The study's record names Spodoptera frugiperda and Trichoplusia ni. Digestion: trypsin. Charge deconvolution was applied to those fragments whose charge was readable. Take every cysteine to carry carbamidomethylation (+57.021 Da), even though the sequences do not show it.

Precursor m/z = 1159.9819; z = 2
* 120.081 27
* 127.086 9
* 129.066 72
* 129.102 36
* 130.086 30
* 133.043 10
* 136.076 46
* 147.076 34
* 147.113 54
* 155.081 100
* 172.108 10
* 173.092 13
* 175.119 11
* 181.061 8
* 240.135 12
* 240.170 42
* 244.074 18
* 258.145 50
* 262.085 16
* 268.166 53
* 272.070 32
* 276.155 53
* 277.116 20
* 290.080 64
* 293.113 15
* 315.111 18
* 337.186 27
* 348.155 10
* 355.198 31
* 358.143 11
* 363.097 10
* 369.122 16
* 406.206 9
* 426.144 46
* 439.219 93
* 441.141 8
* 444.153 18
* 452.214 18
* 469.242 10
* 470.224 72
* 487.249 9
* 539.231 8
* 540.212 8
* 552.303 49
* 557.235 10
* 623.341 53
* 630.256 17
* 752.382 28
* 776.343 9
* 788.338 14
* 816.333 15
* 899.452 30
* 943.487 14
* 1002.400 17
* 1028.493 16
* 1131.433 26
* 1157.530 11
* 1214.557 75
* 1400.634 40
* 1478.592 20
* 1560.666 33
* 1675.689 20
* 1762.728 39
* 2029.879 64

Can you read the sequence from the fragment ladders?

The 2+ precursor ion, m/z 1159.9819, has neutral mass 2317.949 Da.

y ladder, starting at 19.018 for water plus a proton, read from the C-terminus:
y1 147.113: +128.095 = K
y2 276.155: +129.042 = E
y3 439.219: +163.064 = Y
y4 552.303: +113.084 = L/I
y5 623.341: +71.038 = A
y6 752.382: +129.041 = E
y7 899.452: +147.070 = F
y8 1028.493: +129.041 = E
y9 1157.530: +129.037 = E
y10 1214.557: +57.027 = G
y11 1400.634: +186.077 = W
y12 1560.666: +160.032 = C(+57.02)
y13 1675.689: +115.023 = D
y14 1762.728: +87.039 = S
y? 2029.879: +267.151 = a gap, not read here
Between the last y ion and the whole peptide (MH+): 289.08 = a gap, perhaps C(+57.02) + E

Start at 1.007 (a proton) and follow the b series from the N-terminus:
b2 290.080: +289.073 = a gap, perhaps C(+57.02) + E
b4 444.153: +154.073 = a gap, perhaps G + P
b5 557.235: +113.082 = L/I

Putting the steps together: <gap 289.073><gap 154.073>LSDCWGEEFEALYEK. This is not a full sequence. L stands for leucine or isoleucine, which have the same mass.

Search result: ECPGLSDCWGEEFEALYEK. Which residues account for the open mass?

EC[+57.0215] accounts for the 289.073 gap (calc. 289.073).
PG accounts for the 154.073 gap (calc. 154.074).
The whole peptide comes to 2317.951 Da, against 2317.949 measured.

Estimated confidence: confident
Fragment assignments: {"120.081": "imm. F", "127.086": "internal PG-28", "129.102": "y1-18", "130.086": "y1-17", "133.043": "imm. C(cam)", "136.076": "imm. Y", "147.113": "y1", "155.081": "internal PG", "258.145": "y2-18", "262.085": "a2", "268.166": "internal PGL", "272.070": "b2-18", "276.155": "y2", "277.116": "internal EF", "290.080": "b2", "293.113": "internal YE", "315.111": "internal CPG", "348.155": "internal FEA", "355.198": "internal PGLS", "363.097": "internal SDC", "369.122": "b3-18", "426.144": "b4-18", "439.219": "y3", "444.153": "b4", "470.224": "internal PGLSD", "539.231": "b5-18", "552.303": "y4", "557.235": "b5", "623.341": "y5", "630.256": "internal PGLSDC", "752.382": "y6", "899.452": "y7", "1028.493": "y8", "1157.530": "y9", "1214.557": "y10", "1400.634": "y11", "1560.666": "y12", "1675.689": "y13", "1762.728": "y14", "2029.879": "y17"}